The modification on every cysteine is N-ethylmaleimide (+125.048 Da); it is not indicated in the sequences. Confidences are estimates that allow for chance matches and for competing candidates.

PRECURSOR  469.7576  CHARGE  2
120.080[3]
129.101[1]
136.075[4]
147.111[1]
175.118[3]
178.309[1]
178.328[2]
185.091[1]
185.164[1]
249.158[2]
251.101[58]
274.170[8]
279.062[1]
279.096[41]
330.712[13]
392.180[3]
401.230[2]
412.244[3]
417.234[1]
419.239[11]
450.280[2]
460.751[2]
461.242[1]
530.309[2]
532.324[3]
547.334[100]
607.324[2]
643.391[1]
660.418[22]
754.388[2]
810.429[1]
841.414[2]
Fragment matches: immonium F (120.080), y1-H2O (129.101), immonium Y (136.075), y1 (147.111), a2 (251.101), y4++ (274.170), b2 (279.096), y5++ (330.712), b3 (392.180), internal PFR (401.230), y6++ (412.244), y3 (450.280), prec-H2O++ (460.751), prec-NH3++ (461.242), y4-NH3 (530.309), y4 (547.334), y5-NH3 (643.391), y5 (660.418)
ID: DYLPFRK (confident)
Theoretical neutral mass: 937.5022 Da; Mass error: -1.6 ppm; Share of listed intensity explained: 89%; Bond coverage: 5 of 6; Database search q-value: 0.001; Measured neutral mass: 937.501 Da

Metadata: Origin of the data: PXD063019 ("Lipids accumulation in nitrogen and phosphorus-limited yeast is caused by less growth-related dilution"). Organisms in this study: Yarrowia lipolytica and Rhodotorula toruloides. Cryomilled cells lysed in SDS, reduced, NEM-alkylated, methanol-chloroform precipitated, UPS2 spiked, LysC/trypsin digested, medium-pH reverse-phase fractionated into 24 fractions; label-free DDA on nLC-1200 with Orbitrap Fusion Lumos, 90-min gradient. Sample details: strain: IFO0880; material: cells; method: label-free data-dependent acquisition, Orbitrap Fusion Lumos. The proteins had been digested by trypsin. Fragment ions were generated by HCD.